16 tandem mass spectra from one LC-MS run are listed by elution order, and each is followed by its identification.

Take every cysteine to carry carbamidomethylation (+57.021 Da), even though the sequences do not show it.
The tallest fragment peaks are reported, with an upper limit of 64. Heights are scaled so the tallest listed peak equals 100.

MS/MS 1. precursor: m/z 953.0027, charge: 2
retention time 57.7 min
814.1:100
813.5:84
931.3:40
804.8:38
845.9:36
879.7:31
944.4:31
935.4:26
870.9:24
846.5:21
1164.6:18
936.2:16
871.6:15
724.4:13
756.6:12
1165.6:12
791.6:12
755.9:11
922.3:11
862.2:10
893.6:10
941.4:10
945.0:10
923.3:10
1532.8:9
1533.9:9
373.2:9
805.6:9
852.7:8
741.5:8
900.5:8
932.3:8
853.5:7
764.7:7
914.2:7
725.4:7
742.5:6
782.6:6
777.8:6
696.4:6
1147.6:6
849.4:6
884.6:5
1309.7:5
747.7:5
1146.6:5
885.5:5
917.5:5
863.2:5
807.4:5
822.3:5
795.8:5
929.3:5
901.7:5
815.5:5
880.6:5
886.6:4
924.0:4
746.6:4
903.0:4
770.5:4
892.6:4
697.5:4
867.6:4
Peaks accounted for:
b3	373.2
b6-NH3	724.4
b6-NH3 isotope	725.4
b6	741.5
b14^2+	755.9
b15^2+	813.5
a8	867.6
y16-H2O^2+	893.6
parent-H2O^2+	944.4
y11-H2O	1146.6
y11-NH3	1147.6
y11	1164.6
y11 isotope	1165.6
y14	1532.8
y14 isotope	1533.9
Candidates:
#1 TRDRLVPGPVFGSKDNF (high)
Formula: C85H133N25O25
Calculated mass: 1903.9904 Da
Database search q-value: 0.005
Protein: Vesicular integral-membrane protein VIP36 (LMAN2, Q12907)
Protein's organism: Homo sapiens

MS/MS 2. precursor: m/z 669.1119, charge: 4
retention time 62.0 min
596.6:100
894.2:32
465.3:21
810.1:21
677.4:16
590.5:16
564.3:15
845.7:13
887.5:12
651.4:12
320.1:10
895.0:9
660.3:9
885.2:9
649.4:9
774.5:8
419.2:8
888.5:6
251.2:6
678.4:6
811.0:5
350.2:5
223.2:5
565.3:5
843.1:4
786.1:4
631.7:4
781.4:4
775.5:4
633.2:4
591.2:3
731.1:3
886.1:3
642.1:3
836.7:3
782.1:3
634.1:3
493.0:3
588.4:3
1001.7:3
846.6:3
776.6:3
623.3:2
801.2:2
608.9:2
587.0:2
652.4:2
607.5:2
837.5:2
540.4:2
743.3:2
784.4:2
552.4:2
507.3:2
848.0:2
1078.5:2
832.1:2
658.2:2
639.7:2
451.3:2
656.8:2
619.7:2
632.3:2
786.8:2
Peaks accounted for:
b10^2+	493.0
y16^3+	564.3
b6-H2O	588.4
y17-H2O^3+	590.5
y17^3+	596.6
b13^2+	607.5
y11^2+	608.9
y13^2+	731.1
b8	774.5
b8 isotope	775.5
y14^2+	781.4
y15^2+	810.1
y16^2+	845.7
y17-H2O^2+	885.2
b9	887.5
b9 isotope	888.5
y17^2+	894.2
b20^2+	1001.7
Candidates:
#1 (-17.03)-QVLGPKPALPAGTEDTAKEDAANRKL (high)
Formula: C116H193N33O39
Calculated mass: 2672.4133 Da
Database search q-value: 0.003
Protein: Gelsolin (GSN, P06396)
Protein's organism: Homo sapiens

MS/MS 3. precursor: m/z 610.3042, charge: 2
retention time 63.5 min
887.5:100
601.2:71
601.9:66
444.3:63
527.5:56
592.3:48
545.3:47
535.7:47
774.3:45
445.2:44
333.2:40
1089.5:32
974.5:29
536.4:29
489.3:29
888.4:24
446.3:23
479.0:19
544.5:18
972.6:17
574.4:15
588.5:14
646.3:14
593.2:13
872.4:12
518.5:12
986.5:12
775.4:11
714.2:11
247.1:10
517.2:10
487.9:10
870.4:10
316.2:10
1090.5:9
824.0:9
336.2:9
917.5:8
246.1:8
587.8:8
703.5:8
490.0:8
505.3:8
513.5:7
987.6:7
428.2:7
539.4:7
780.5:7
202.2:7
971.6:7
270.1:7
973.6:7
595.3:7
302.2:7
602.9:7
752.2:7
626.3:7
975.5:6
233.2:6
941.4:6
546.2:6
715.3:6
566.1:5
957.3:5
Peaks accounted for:
y2	246.1
y3-NH3	316.2
y3	333.2
y4	446.3
a4	489.3
b4	517.2
y5	574.4
parent-H2O^2+	601.2
b5	646.3
y6	703.5
b6	774.3
b6 isotope	775.4
b7-NH3	870.4
b7	887.5
b7 isotope	888.4
b8	974.5
b8 isotope	975.5
Candidates:
#1 QM(+15.99)IQEQISNL (very high)
Formula: C50H86N14O19S
Calculated mass: 1218.5914 Da
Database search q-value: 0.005
Protein: Keratin, type I cytoskeletal 9 (KRT9, P35527)
Protein's organism: Homo sapiens

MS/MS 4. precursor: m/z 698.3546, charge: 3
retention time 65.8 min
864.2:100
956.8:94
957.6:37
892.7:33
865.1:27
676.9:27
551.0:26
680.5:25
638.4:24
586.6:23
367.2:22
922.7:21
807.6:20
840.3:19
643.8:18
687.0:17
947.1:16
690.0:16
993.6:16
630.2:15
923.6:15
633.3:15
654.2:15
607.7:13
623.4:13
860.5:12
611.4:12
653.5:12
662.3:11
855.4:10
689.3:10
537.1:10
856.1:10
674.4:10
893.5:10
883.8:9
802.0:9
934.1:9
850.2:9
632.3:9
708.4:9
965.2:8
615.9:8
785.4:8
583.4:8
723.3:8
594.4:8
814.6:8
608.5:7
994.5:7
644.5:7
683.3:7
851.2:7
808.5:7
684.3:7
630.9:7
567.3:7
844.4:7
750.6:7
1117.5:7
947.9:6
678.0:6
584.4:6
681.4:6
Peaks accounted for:
y3	367.2
b9^2+	551.0
b5-NH3	567.3
b10^2+	586.6
y5	594.4
b17^3+	638.4
b11^2+	643.8
y6	708.4
b13^2+	750.6
y7 or b14^2+	807.6
b15^2+	864.2
b16^2+	892.7
y8	922.7
y8 isotope	923.6
b17^2+	956.8
y9	993.6
y9 isotope	994.5
Candidates:
#1 TRQVVDCQLADVNNIGKY (very high)
Formula: C88H145N27O30S
Calculated mass: 2092.0371 Da
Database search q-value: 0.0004
Protein: Cytosol aminopeptidase (LAP3, P28838)
Protein's organism: Homo sapiens

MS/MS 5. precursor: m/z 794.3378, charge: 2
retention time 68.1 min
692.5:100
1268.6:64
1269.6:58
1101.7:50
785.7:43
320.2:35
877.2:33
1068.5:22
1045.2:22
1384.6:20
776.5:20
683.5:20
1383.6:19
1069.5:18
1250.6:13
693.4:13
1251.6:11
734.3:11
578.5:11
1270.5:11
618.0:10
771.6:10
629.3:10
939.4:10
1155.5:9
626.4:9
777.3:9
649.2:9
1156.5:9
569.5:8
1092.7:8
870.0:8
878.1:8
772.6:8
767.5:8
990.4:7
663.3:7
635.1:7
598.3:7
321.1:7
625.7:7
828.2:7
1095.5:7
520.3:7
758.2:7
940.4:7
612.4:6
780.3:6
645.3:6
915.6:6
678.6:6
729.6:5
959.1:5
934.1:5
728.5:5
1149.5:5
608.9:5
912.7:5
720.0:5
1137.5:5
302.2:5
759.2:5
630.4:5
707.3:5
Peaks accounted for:
y2-H2O	302.2
y2	320.2
y4	520.3
b10^2+	578.5
b5	598.3
y5	649.2
b12^2+	692.5
y12-H2O^2+	720.0
parent-H2O^2+	785.7
b8	939.4
b8 isotope	940.4
y8	990.4
b9	1068.5
b9 isotope	1069.5
b10-H2O	1137.5
b10	1155.5
b10 isotope	1156.5
b11-H2O	1250.6
b11-H2O isotope	1251.6
b11	1268.6
b11 isotope	1269.6
b12	1383.6
b12 isotope	1384.6
Candidates:
#1 MVEHTPDEESIDW (very high)
Formula: C68H98N16O26S
Calculated mass: 1586.6559 Da
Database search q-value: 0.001
Protein: Vesicular integral-membrane protein VIP36 (LMAN2, Q12907)
Protein's organism: Homo sapiens

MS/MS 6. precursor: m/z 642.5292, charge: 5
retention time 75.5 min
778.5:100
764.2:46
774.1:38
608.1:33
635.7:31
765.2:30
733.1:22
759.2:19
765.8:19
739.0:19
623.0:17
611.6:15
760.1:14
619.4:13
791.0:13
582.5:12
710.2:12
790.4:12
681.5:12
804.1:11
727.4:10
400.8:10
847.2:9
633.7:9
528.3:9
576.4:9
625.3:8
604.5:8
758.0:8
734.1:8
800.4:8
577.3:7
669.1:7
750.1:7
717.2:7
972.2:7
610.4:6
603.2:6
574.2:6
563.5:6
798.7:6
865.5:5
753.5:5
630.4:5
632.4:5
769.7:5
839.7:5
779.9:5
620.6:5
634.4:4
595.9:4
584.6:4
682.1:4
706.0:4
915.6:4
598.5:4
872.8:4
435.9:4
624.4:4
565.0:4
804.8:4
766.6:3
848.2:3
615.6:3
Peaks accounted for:
y6^2+	400.8
b16^3+	582.5
b12^2+	633.7
y17^3+ or b13-H2O^2+	681.5
y18^3+	727.4
y12^2+	733.1
b14^2+	759.2
y13^2+	790.4
b22^3+	804.1
y14^2+	847.2
y15^2+	915.6
y16^2+	972.2
Candidates:
#1 VGTDDKNSVNHVIHIDQPRLGLPSRDYY (high)
Formula: C140H218N42O45
Calculated mass: 3207.6061 Da
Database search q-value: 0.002
Protein: Neprilysin (MME, P08473)
Protein's organism: Homo sapiens

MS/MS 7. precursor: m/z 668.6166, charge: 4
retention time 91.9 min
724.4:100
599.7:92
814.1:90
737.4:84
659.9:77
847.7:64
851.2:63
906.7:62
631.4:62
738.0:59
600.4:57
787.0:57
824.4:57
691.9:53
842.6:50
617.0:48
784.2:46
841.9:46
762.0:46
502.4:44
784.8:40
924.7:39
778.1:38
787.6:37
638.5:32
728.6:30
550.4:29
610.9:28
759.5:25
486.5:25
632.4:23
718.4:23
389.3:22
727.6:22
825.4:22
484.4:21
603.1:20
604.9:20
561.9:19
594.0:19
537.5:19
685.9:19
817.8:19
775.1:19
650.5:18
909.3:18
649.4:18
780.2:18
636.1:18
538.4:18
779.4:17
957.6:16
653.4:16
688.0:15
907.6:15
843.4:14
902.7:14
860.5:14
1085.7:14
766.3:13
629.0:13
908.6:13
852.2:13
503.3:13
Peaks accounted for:
y3	389.3
b4	484.4
y4	502.4
y4 isotope	503.3
b9^2+	550.4
b15^3+	604.9
y15^3+	617.0
y5	631.4
y5 isotope	632.4
b11^2+	649.4
y11^2+	688.0
y17^3+	691.9
b12^2+	727.6
y12^2+	737.4
y6	759.5
b13^2+	778.1
y13^2+	787.0
b20^3+	814.1
b7	824.4
b7 isotope	825.4
b21^3+	847.7
y14^2+	851.2
y7	860.5
b15^2+	906.7
y15^2+	924.7
b18^2+ or y18-H2O^2+	1085.7
Candidates:
#1 KIEIDPQFQVVRTQETQEIRTL (very high)
Formula: C117H195N33O38
Calculated mass: 2670.4341 Da
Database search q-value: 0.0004
Protein: Keratin, type II cytoskeletal 78 (KRT78, Q8N1N4)
Protein's organism: Homo sapiens

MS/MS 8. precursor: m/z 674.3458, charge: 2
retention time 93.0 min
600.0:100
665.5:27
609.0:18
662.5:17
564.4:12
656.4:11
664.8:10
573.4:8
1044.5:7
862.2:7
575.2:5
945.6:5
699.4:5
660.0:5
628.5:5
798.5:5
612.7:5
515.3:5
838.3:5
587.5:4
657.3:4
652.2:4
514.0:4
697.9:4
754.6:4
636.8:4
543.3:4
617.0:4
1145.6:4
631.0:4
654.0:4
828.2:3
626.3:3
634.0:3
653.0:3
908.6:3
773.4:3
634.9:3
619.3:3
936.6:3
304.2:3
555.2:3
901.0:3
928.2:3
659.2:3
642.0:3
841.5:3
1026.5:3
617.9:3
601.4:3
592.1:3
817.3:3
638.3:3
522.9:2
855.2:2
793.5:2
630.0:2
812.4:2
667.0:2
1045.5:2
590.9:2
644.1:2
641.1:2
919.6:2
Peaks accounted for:
y3	304.2
b5	555.2
y6	575.2
b6	626.3
parent-H2O^2+	665.5
b7	773.4
y8	793.5
b10-H2O	1026.5
b10	1044.5
b10 isotope	1045.5
b11	1145.6
Candidates:
#1 TPEQVAM(+15.99)ATVTAL (very high)
Formula: C57H98N14O21S
Calculated mass: 1346.6752 Da
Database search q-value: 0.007
Protein: Fructose-bisphosphate aldolase B (ALDOB, P05062)
Protein's organism: Homo sapiens

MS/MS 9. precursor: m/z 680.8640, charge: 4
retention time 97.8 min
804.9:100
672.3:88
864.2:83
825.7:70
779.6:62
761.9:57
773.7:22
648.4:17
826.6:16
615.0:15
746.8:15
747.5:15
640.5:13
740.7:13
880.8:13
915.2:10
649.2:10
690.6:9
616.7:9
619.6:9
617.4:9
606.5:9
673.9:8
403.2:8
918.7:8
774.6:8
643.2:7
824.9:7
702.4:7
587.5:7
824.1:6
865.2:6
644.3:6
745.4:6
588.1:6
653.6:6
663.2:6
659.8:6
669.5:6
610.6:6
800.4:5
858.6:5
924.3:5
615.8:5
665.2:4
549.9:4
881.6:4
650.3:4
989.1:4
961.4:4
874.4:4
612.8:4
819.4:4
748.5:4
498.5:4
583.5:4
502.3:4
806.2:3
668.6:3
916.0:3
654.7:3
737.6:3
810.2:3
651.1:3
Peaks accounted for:
y3	403.2
y4	502.3
y11^2+	615.0
b19^3+	616.7
y5	617.4
b14^2+	690.6
b22^3+	740.7
y6	745.4
b15^2+	746.8
b23^3+	773.7
b24^3+	825.7
b25^3+	864.2
y7	874.4
b18^2+	880.8
b19-H2O^2+	915.2
y8	961.4
Candidates:
#1 GSRKGVNLPGAQVDLPGLSEQDVRDL (high)
Formula: C115H194N36O40
Calculated mass: 2719.4253 Da
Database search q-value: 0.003
Protein: Pyruvate kinase PKLR (PKLR, P30613)
Protein's organism: Homo sapiens

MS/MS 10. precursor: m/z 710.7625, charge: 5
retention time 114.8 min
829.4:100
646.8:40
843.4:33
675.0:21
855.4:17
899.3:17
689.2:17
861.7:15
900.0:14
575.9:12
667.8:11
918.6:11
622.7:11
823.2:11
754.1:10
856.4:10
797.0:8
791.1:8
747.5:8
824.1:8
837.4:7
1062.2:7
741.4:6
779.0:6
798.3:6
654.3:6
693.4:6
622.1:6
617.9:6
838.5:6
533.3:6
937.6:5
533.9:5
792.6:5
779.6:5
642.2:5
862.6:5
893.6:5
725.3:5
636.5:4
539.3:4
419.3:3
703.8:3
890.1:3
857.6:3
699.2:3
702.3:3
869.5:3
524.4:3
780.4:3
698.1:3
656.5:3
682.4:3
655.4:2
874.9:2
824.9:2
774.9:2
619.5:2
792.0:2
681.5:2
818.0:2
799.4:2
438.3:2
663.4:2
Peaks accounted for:
y4	438.3
y5	539.3
y6	654.3
y6 isotope	655.4
y7	741.4
b21^3+	791.1
y8	798.3
y8 isotope	799.4
b22^3+	829.4
y9	855.4
y9 isotope	856.4
b23^3+	861.7
b24^3+	899.3
b25^3+	918.6
Candidates:
#1 HTTDYVDEIKKISPKGVDIVMDPLGGSDTAKGY (high)
Formula: C156H249N39O53S
Calculated mass: 3548.7709 Da
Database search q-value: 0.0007
Protein: Synaptic vesicle membrane protein VAT-1 homolog (VAT1, Q99536)
Protein's organism: Homo sapiens

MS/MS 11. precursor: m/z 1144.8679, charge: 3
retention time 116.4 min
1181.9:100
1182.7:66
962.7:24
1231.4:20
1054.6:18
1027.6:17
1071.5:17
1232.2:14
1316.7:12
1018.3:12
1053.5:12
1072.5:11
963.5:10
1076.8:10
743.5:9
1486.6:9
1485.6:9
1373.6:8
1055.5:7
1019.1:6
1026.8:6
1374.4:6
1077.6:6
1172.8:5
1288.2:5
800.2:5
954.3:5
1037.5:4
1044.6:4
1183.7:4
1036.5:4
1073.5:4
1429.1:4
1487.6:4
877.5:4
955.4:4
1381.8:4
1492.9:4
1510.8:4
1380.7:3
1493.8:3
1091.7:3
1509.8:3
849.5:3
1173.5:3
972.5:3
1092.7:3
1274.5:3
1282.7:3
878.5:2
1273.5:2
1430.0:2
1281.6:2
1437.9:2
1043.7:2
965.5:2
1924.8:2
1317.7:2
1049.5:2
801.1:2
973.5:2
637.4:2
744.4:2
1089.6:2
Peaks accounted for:
y12^2+	743.5
y16^2+	962.7
b18-H2O^2+	965.5
b9	972.5
b9 isotope	973.5
y17-H2O^2+ or y17-NH3^2+	1018.3
y17^2+	1026.8
b10-H2O	1053.5
y27^3+ or b10-NH3	1054.6
b10	1071.5
b10 isotope	1072.5
y18^2+	1076.8
y20^2+	1181.9
y21^2+	1231.4
y10	1273.5
b12	1281.6
b13	1380.7
y12	1485.6
y12 isotope	1486.6
b14	1509.8
b14 isotope	1510.8
Candidates:
#1 ASICQQNGLVPIVEPEVIPDGDHDLEHCQY (high)
Formula: C147H226N40O51S2
Calculated mass: 3431.5762 Da
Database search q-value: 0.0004
Protein: Fructose-bisphosphate aldolase B (ALDOB, P05062)
Protein's organism: Homo sapiens

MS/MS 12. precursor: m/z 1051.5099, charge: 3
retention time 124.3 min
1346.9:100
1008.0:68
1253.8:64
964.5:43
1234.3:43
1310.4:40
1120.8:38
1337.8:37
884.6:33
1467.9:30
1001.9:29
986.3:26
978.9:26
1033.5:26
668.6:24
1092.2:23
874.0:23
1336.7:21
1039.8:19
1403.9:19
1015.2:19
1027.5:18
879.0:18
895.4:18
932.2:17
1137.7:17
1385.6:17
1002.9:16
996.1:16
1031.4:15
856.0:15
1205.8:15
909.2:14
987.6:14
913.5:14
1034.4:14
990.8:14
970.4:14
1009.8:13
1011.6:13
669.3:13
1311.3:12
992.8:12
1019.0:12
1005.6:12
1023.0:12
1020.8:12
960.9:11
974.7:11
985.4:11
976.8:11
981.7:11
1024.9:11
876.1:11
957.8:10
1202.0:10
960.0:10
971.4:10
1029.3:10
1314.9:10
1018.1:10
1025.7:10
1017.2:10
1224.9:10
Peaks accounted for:
y17^2+	856.0
y18^2+	884.6
b12-H2O	895.4
b23^2+	909.2
b12	913.5
y19^2+ or b24^2+	957.8
b13	970.4
b13 isotope	971.4
y20^2+ or b25^2+	986.3
y21^2+	1015.2
b14	1027.5
y23^2+	1092.2
y24^2+	1120.8
y26^2+	1205.8
y27^2+	1234.3
b30^2+	1253.8
y13	1336.7
b32-H2O^2+	1337.8
b32^2+	1346.9
b18	1385.6
b33^2+	1403.9
b34^2+	1467.9
Candidates:
#1 GGFGGPGGVGGLGGPGGFGPGGYPGGIHEVSVNQSL (high)
Formula: C140H206N40O44
Calculated mass: 3151.5112 Da
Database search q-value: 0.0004
Protein: Keratin, type II cytoskeletal 2 epidermal (KRT2, P35908)
Protein's organism: Homo sapiens

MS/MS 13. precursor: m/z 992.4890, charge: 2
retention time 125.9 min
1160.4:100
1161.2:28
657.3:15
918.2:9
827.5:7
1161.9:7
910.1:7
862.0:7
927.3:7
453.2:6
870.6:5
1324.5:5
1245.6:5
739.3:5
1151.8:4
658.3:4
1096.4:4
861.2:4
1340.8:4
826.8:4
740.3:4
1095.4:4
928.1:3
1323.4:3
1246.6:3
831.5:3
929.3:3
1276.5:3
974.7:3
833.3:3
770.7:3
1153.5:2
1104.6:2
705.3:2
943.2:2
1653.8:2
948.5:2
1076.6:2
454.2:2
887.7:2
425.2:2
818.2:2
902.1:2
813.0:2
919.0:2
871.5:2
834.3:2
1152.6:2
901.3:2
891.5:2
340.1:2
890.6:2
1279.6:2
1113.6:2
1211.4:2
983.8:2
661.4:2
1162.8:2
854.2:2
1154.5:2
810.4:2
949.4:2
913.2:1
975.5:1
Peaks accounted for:
y6	739.3
y7	810.4
b7	831.5
y10	1153.5
y10 isotope	1154.5
b11	1245.6
b11 isotope	1246.6
Candidates:
#1 YIKVLDVNDNAPEFAEF (high)
Formula: C92H134N20O29
Calculated mass: 1982.9626 Da
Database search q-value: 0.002
Protein: Cadherin-6 (CDH6, P55285)
Protein's organism: Homo sapiens

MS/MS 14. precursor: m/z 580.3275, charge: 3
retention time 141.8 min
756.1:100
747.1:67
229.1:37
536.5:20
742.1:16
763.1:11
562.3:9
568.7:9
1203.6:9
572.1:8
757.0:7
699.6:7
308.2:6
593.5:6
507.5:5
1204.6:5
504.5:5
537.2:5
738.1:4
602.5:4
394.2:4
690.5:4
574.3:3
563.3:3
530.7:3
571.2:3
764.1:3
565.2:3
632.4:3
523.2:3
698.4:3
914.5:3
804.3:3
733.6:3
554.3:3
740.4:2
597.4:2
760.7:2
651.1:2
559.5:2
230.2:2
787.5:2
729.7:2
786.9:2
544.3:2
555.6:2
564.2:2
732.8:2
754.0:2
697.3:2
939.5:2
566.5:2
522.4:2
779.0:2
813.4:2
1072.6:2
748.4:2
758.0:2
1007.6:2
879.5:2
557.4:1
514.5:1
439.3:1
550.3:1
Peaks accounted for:
y2	229.1
y5	536.5
b5-H2O	554.3
b5	572.1
b11^2+	602.5
b12^2+	651.1
y13^2+	698.4
b13^2+	699.6
b14-H2O^2+	747.1
b14^2+	756.1
y14^2+	763.1
b8	914.5
b10	1072.6
b11	1203.6
b11 isotope	1204.6
Candidates:
#1 TLEDLKITGTMPPLPL (very high)
Formula: C79H135N17O24S
Calculated mass: 1737.9587 Da
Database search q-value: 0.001
Protein: Monocyte differentiation antigen CD14 (CD14, P08571)
Protein's organism: Homo sapiens

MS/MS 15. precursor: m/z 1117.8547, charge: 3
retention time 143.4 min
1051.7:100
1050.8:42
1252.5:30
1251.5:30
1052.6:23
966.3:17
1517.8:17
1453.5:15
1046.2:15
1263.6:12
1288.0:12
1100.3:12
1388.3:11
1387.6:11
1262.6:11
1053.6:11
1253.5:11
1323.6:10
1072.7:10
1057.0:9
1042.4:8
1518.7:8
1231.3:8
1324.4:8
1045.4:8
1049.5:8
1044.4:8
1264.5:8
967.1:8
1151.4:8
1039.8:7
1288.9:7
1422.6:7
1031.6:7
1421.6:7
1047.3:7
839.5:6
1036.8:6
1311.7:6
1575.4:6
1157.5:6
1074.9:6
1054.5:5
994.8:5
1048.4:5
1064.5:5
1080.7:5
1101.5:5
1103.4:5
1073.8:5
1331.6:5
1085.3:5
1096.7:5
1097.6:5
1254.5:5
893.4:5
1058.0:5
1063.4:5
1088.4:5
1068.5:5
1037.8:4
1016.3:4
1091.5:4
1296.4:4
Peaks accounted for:
b17^2+	966.3
y19^2+ or y28^3+	1045.4
b19^2+	1050.8
y11	1251.5
b11	1262.6
b23^2+	1288.0
b24^2+	1323.6
b26^2+	1387.6
y13	1421.6
y13 isotope	1422.6
Candidates:
#1 FAGHYDTPYPLPKSDQIGLPDFNAGAMENW (high)
Formula: C154H215N37O46S
Calculated mass: 3350.5343 Da
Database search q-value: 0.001
Protein: Aminopeptidase N (ANPEP, P15144)
Protein's organism: Homo sapiens

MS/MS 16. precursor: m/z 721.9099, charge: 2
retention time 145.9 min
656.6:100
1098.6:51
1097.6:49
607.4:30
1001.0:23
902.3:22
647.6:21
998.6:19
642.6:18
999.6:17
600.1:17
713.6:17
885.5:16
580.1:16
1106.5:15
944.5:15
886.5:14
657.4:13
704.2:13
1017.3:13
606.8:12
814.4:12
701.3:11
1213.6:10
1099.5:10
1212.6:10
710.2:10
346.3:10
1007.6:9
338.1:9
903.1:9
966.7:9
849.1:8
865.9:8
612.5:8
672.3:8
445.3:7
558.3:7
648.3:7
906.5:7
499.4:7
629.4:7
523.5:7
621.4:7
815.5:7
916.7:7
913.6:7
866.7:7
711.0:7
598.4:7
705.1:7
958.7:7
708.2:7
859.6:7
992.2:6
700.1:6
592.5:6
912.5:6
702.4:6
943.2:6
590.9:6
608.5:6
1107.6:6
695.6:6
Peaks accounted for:
y3	346.3
y4	445.3
y5	558.3
b12^2+	606.8
y6	629.4
b13^2+	656.6
b7	701.3
b7 isotope	702.4
b8	814.4
b8 isotope	815.5
b9	885.5
b10	998.6
b11	1097.6
b12	1212.6
Candidates:
#1 GKSLADELALVDVL (very high)
Formula: C64H111N15O22
Calculated mass: 1441.8028 Da
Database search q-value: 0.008
Protein: L-lactate dehydrogenase B chain (LDHB, P07195)
Protein's organism: Homo sapiens

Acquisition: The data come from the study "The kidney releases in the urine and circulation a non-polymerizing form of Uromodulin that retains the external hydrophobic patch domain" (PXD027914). The sample was obtained from Homo sapiens. The digest was prepared with chymotrypsin. The fragmentation method was CID. Fragment tolerance: 0.5 m/z.